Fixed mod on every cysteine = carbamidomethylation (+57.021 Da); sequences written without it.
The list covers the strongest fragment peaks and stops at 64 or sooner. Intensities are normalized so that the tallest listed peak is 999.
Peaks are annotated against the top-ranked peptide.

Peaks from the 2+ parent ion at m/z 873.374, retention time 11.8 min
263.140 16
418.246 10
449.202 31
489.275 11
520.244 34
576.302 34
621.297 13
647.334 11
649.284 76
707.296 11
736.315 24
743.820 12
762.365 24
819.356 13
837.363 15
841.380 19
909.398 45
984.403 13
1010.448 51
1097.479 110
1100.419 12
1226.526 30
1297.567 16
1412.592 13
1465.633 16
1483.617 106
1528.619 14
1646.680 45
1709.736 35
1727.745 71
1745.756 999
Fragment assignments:
1745.76  p
1097.48  y11
1483.62  y15
649.28  b6
1010.45  y10
909.40  y9
1646.68  y16
576.30  y6
520.24  b5
449.20  b4
1226.53  y12
762.37  y8
736.32  b7
841.38  p-CH4SO^2+
1465.63  y15-H2O
1297.57  y13
263.14  b2
837.36  b8
1528.62  b15
1412.59  y14
984.40  b9
819.36  b8-H2O
489.28  y5
647.33  y7
Hits:
- VYADAESTM[+15.9949]DASAAEAK | confident
Chemical formula: C71H112N18O31S
Calculated monoisotopic mass: 1744.7462 Da
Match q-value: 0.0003
Measured neutral mass: 1744.733 Da
Order taken from the database: A13-E15, A16-K17

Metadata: The sample material stems from Phytophthora nicotianae. The sample: material: zoospore cell body membrane fraction; time: zoospore stage; medium: V8 liquid medium, then 2% water agar for 7 days, zoospores released in water; extract: membrane-enriched (Mem-PER), SDS-PAGE gel band in-gel tryptic digest. Proteolysis: trypsin. MS instrument: timsTOF Pro.